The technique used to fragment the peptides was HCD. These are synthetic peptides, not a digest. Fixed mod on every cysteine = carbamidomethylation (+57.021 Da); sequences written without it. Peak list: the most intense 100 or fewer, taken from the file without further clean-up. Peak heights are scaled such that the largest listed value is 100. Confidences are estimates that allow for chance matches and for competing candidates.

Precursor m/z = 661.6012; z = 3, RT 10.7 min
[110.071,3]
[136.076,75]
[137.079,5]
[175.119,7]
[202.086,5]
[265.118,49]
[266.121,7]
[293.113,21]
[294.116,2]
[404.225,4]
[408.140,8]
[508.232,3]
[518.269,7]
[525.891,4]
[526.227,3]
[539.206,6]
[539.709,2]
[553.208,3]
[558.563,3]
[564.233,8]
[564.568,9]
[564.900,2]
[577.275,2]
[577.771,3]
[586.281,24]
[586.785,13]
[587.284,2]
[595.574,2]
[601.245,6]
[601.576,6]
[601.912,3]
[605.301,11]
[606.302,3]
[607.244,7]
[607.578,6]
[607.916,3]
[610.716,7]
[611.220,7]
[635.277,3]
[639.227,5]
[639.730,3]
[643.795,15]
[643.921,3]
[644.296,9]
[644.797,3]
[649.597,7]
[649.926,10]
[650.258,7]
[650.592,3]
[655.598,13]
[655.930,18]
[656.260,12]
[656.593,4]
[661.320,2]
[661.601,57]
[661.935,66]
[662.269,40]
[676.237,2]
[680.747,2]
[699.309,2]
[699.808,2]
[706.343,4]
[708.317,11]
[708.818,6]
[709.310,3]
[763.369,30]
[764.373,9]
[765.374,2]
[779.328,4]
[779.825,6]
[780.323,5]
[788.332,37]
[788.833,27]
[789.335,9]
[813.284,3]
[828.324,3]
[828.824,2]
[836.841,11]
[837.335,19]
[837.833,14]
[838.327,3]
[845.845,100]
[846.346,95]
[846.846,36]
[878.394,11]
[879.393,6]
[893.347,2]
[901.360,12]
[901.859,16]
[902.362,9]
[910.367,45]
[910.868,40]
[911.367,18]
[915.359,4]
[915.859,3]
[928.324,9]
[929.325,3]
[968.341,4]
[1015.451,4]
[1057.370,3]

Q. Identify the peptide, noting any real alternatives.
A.
1) YEDCEDRHDGTSNGTAR - 99%

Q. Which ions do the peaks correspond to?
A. 175.119 = y1 | 404.225 = y4 | 518.269 = y5 | 605.301 = y6 | 706.343 = y7 | 763.369 = y8 | 878.394 = y9 | 1015.451 = y10 | 508.232 = y10 2+ | 586.281 = y11 2+ | 643.795 = y12 2+ | 708.317 = y13 2+ | 788.332 = y14 2+ | 525.891 = y14 3+ | 845.845 = y15 2+ | 564.233 = y15 3+ | 910.367 = y16 2+ | 607.244 = y16 3+ | 293.113 = b2 | 408.140 = b3 | 968.341 = b7 | 553.208 = b8 2+ | 610.716 = b9 2+ | 639.227 = b10 2+ | 577.275 = y11-H2O 2+ | 577.771 = y11-NH3 2+ | 635.277 = y12-NH3 2+ | 699.309 = y13-H2O 2+ | 699.808 = y13-NH3 2+ | 779.328 = y14-H2O 2+ | 779.825 = y14-NH3 2+ | 836.841 = y15-H2O 2+ | 837.335 = y15-NH3 2+ | 901.360 = y16-H2O 2+ | 901.859 = y16-NH3 2+ | 680.747 = b11-H2O 2+ | 265.118 = a2 | 655.598 = prec-H2O 3+ | 655.930 = prec-NH3 3+ | 661.601 = prec 3+ | 110.071 = immonium H | 136.076 = immonium Y | 137.079 = immonium Y isotope | 266.121 = a2 isotope | 294.116 = b2 isotope | 526.227 = y14 3+ isotope | 564.568 = y15 3+ isotope | 564.900 = y15 3+ 2nd isotope | 586.785 = y11 2+ isotope | 587.284 = y11 2+ 2nd isotope | 606.302 = y6 isotope | 607.578 = y16 3+ isotope | 607.916 = y16 3+ 2nd isotope | 611.220 = b9 2+ isotope | 639.730 = b10 2+ isotope | 644.296 = y12 2+ isotope | 644.797 = y12 2+ 2nd isotope | 656.260 = prec-NH3 3+ isotope | 656.593 = prec-NH3 3+ 2nd isotope | 661.935 = prec 3+ isotope | 662.269 = prec 3+ 2nd isotope | 708.818 = y13 2+ isotope | 764.373 = y8 isotope | 765.374 = y8 2nd isotope | 780.323 = y14-NH3 2+ isotope | 788.833 = y14 2+ isotope | 789.335 = y14 2+ 2nd isotope | 837.833 = y15-NH3 2+ isotope | 846.346 = y15 2+ isotope | 846.846 = y15 2+ 2nd isotope | 879.393 = y9 isotope | 902.362 = y16-NH3 2+ isotope | 910.868 = y16 2+ isotope | 911.367 = y16 2+ 2nd isotope